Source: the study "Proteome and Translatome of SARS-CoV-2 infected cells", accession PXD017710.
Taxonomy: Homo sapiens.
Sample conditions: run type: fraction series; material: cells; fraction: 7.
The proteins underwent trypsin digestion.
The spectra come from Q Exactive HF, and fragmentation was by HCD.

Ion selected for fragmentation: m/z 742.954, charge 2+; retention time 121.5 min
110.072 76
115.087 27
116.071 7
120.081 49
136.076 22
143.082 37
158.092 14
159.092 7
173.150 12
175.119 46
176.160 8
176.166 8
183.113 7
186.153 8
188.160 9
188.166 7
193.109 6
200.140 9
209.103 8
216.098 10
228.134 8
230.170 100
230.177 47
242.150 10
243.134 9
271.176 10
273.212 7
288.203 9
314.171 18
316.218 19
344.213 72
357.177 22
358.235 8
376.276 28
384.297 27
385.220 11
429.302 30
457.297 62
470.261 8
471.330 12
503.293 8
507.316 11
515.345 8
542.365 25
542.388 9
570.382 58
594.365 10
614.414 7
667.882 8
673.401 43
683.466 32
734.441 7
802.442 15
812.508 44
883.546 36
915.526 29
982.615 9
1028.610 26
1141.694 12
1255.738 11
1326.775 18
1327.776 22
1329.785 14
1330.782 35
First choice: [TMT6plex]-NLIIEAVTNLR - 99%
Molecular formula: C63[13C]4H118N17[15N]O19 | Theoretical neutral mass: 1483.8925 Da | Source protein: General transcription factor 3C polypeptide 1 (GTF3C1, Q12789) | Taxon: Homo sapiens | Neutral mass: 1483.893 Da | Order not fixed by the main ion series: T8-N9
Peak annotations: 158.092 (y1-NH3); 175.119 (y1); 200.140 (int NL-CO); 216.098 (int TN); 228.134 (int NL); 230.170 (tag ion); 243.134 (int IE); 271.176 (y2-NH3); 288.203 (y2); 314.171 (int IEA); 316.218 (a1); 344.213 (b1); 385.220 (y3-NH3); 429.302 (a2); 457.297 (b2); 503.293 (y4); 542.388 (a3); 570.382 (b3); 673.401 (y6); 683.466 (b4); 734.441 (precursor-NH3++); 802.442 (y7); 812.508 (b5); 883.546 (b6); 915.526 (y8); 982.615 (b7); 1028.610 (y9); 1141.694 (y10)